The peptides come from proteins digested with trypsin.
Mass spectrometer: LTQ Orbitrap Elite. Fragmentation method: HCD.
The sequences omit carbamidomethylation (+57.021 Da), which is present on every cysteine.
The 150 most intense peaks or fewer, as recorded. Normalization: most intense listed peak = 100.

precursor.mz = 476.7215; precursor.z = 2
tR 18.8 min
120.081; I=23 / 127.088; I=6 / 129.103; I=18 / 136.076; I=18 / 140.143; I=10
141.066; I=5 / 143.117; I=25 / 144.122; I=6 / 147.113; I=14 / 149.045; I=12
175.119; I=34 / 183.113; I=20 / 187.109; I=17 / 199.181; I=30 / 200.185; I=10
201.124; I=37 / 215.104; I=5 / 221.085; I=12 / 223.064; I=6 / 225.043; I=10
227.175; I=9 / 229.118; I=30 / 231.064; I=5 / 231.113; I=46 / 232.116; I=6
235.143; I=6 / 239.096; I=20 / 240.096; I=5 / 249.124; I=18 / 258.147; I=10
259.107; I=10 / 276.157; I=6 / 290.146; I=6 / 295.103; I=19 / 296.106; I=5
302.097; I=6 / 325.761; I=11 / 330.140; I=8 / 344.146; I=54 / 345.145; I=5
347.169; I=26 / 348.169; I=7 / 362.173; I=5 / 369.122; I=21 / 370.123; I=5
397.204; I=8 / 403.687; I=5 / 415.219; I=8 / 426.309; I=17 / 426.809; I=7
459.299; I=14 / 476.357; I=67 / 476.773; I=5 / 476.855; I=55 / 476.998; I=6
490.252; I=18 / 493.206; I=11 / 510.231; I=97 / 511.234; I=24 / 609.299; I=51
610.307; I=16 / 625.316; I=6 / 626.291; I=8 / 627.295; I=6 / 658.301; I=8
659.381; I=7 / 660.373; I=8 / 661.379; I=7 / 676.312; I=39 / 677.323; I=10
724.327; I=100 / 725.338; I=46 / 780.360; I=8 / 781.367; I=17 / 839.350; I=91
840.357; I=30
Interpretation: LDDVYGDR
Match confidence: 99%
PTMs: none
Calculated monoisotopic mass: 951.4298 Da
Intensity explained: 46%
Backbone bonds with an ion: 7 of 7
Measured neutral mass: 951.428 Da
Stretches of unproven order: none
Identified fragments: 175.12 y1+ | 290.15 y2+ | 347.17 y3+ | 510.23 y4+ | 609.30 y5+ | 724.33 y6+ | 839.35 y7+ | 229.12 b2+ | 344.15 b3+ | 330.14 y3-NH3+ | 493.21 y4-NH3+ | 201.12 a2+ | 187.11 int. DV-CO | 215.10 int. DV | 231.06 int. DD | 136.08 immonium Y | 348.17 y3+ iso1 | 511.23 y4+ iso1 | 610.31 y5+ iso1 | 840.36 y7+ iso1